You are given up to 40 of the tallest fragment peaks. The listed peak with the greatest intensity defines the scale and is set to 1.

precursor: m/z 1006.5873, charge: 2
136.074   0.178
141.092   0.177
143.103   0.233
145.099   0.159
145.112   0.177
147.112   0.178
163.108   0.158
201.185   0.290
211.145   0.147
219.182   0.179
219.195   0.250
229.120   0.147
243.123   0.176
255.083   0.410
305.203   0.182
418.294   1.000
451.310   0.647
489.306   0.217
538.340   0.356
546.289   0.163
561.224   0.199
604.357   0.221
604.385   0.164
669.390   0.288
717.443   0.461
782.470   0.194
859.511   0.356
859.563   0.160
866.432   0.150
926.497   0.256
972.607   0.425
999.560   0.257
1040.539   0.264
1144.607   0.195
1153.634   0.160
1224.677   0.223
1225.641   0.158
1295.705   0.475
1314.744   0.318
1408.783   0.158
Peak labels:
ion	m/z
b1	418.294
y1	451.310
y9	1295.705
b3	717.443
b6	972.607
y2	538.340
b5	859.511
y3	669.390
y6	1040.539
y8	1224.677
y4	782.470
b2	604.385
y7	1153.634
y10	1408.783
Candidate: [+304.2054]-IWLAAIEELMSK[+304.2054]
Confidence: 99%
Formula: C79[13C]14H154N20[15N]2O24S | Theoretical neutral mass: 2011.1637 Da | Mass error: -1.8 ppm | Intensity explained: 49% | Bonds covered: 10 of 11 | Observed mass: 2011.160 Da

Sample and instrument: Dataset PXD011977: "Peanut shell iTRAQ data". The sample derives from Arachis hypogaea. Conditions of this sample: run type: fraction series; material: shell; extract: high-pH reversed-phase peptide fraction; itraq channels: mixed treatment conditions. Cleavage enzyme: trypsin. The experiment used TripleTOF 5600 as its mass spectrometer.